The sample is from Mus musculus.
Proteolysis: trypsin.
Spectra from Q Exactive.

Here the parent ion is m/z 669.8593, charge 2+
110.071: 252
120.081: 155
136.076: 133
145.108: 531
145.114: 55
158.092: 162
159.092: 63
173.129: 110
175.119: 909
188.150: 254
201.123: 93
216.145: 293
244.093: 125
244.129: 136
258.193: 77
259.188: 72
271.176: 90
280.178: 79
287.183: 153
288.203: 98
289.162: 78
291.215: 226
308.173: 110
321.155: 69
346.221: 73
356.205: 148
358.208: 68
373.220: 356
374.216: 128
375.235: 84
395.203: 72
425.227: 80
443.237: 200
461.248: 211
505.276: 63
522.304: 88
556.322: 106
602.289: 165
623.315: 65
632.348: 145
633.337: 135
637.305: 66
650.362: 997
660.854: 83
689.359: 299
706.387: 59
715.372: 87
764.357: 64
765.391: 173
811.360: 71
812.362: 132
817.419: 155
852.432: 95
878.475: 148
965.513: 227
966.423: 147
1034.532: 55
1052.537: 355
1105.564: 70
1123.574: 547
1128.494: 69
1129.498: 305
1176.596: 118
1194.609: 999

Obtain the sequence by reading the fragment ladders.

Precursor m/z = 669.8593, charge = 2+, neutral mass = 1337.704 Da.

The y ladder begins at 19.018 (water plus a proton) and is read from the C-terminus:
y1 175.119: +156.101 = R
y2 288.203: +113.084 = L/I
y3 375.235: +87.032 = S
y4 522.304: +147.069 = F
y5 650.362: +128.058 = Q
y6 765.391: +115.029 = D
y7 878.475: +113.084 = L/I
y8 965.513: +87.038 = S
y9 1052.537: +87.024 = S
y10 1123.574: +71.037 = A
Beyond the last y ion, up to the whole peptide (MH+): 215.14 = A with the terminal +144.10

b ladder from the N-terminus, baseline proton = 1.007:
b1 216.145: +215.138 = A with the terminal +144.10
b2 287.183: +71.038 = A
b3 374.216: +87.033 = S
b4 461.248: +87.032 = S
b6 689.359: +228.111 = a mass that would fit D + L/I, or E + V, or M + P
b7 817.419: +128.060 = Q

We match the spectrum to (+144.10)-AASSIDQFSIR, calculated mass 1337.706 Da. The mass differences alone cannot distinguish L from I.

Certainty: confident, 99%
Labelled peaks:
120.081: immonium F
145.108: intact tag
158.092: y1-NH3
173.129: SI-CO internal
175.119: y1
188.150: a1
201.123: SI internal
216.145: b1
244.093: DQ internal
259.188: a2
271.176: y2-NH3
287.183: b2
288.203: y2
346.221: a3
356.205: b3-H2O
358.208: y3-NH3
374.216: b3
375.235: y3
443.237: b4-H2O
461.248: b4
505.276: y4-NH3
522.304: y4
556.322: b5-H2O
632.348: y5-H2O
633.337: y5-NH3
650.362: y5
660.854: p-H2O++
689.359: b6
765.391: y6
817.419: b7
878.475: y7
965.513: y8
1034.532: y9-H2O
1052.537: y9
1105.564: y10-H2O
1123.574: y10